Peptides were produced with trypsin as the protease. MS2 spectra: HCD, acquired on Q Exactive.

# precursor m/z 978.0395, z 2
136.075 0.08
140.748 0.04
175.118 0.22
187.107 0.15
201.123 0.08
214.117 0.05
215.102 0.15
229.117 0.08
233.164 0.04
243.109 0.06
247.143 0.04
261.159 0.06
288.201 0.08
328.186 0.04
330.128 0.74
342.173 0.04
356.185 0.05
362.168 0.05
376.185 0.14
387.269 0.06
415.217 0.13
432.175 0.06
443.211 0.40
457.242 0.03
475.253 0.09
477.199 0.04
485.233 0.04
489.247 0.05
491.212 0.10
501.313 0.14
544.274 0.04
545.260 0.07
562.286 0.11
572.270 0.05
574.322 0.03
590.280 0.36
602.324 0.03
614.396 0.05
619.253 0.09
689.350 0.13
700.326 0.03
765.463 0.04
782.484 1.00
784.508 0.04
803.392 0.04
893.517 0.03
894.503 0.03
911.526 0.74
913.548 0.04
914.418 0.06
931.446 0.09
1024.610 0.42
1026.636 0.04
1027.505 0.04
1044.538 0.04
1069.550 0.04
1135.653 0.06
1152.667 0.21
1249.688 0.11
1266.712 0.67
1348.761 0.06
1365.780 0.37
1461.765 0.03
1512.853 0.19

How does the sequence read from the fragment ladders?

In neutral form, the 2+ precursor at m/z 978.0395 has a mass of 1954.064 Da.

y fragments, read from the C-terminus, starting with one water and one proton (19.018):
y1 175.118: +156.100 = R
y2 288.201: +113.083 = L/I
y3 387.269: +99.068 = V
y4 501.313: +114.044 = N
y5 614.396: +113.083 = L/I
y7 782.484: +168.088 = a gap consistent with A + P
y8 911.526: +129.042 = E
y9 1024.610: +113.084 = L/I
y10 1152.667: +128.057 = Q
y11 1266.712: +114.045 = N
y12 1365.780: +99.068 = V
y13 1512.853: +147.073 = F
Interval from the last y ion to the full peptide (MH+): 442.22 = a gap, left open

b series, reading in from the N-terminus, initial value a proton (1.007):
b2 215.102: +214.095 = a gap consistent with D + V
b3 330.128: +115.026 = D
b4 443.211: +113.083 = L/I
b5 590.280: +147.069 = F
b6 689.350: +99.070 = V
b7 803.392: +114.042 = N
b8 931.446: +128.054 = Q
b9 1044.538: +113.092 = L/I

Partial sequence: {214.095}DLFVNQLE{168.088}LNVLR. Mass does not tell L from I, so L stands for either.

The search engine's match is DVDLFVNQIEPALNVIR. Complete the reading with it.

214.095 Da is DV, whose residues add up to 214.095.
168.088 Da is PA, whose residues add up to 168.090.
Total: 1954.052 Da calculated, 1954.064 Da from the precursor.

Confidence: 0.90
Fragment ions:
- y1, 175.118
- y2, 288.201
- y3, 387.269
- y4, 501.313
- y5, 614.396
- y7, 782.484
- y8, 911.526
- y9, 1024.610
- y10, 1152.667
- y11, 1266.712
- y12, 1365.780
- y13, 1512.853
- b2, 215.102
- b3, 330.128
- b4, 443.211
- b5, 590.280
- b6, 689.350
- b7, 803.392
- b8, 931.446
- b9, 1044.538
- y7-NH3, 765.463
- y8-H2O, 893.517
- y8-NH3, 894.503
- y11-NH3, 1249.688
- y12-NH3, 1348.761
- b5-H2O, 572.270
- b8-NH3, 914.418
- b9-NH3, 1027.505
- a2, 187.107
- a4, 415.217
- a5, 562.286
- internal-DL-CO, 201.123
- internal-VN, 214.117
- internal-DL, 229.117
- internal-LF-CO, 233.164
- internal-NQ, 243.109
- internal-FV, 247.143
- internal-LF, 261.159
- internal-VDL, 328.186
- internal-VNQ, 342.173
- internal-DLF, 376.185
- internal-VDLF, 475.253
- internal-NQIE, 485.233
- internal-FVNQ, 489.247